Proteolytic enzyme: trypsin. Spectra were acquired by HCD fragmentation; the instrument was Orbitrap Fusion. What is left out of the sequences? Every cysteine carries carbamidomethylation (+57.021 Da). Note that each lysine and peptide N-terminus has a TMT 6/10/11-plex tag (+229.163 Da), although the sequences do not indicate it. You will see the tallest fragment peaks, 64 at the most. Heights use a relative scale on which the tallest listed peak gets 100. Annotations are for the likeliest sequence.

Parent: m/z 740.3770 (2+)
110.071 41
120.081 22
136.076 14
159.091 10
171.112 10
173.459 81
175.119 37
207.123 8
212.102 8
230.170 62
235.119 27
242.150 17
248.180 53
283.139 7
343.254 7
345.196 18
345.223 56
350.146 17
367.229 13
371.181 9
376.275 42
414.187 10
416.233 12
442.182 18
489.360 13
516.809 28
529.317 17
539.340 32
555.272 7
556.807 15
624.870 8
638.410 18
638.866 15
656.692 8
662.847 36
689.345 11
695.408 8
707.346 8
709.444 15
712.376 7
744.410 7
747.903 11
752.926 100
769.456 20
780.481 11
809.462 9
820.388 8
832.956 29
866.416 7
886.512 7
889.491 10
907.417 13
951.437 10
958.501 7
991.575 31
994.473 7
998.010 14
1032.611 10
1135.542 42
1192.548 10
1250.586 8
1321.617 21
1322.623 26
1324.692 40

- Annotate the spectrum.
  y1 at 175.119, cleaved tag at 230.170, b1 at 345.196, y3 at 345.223, b2 at 416.233, b3 at 529.317, b4 at 689.345, b5 at 820.388, b6 at 907.417, y8 at 951.437, b9 at 1192.548

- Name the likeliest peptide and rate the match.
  {"DAICMSLDGLR": 0.99}

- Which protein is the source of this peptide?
  Brefeldin A-inhibited guanine nucleotide-exchange protein 3 (ARFGEF3, Q5TH69), residues 909 to 919.

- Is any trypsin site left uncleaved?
  The peptide contains none.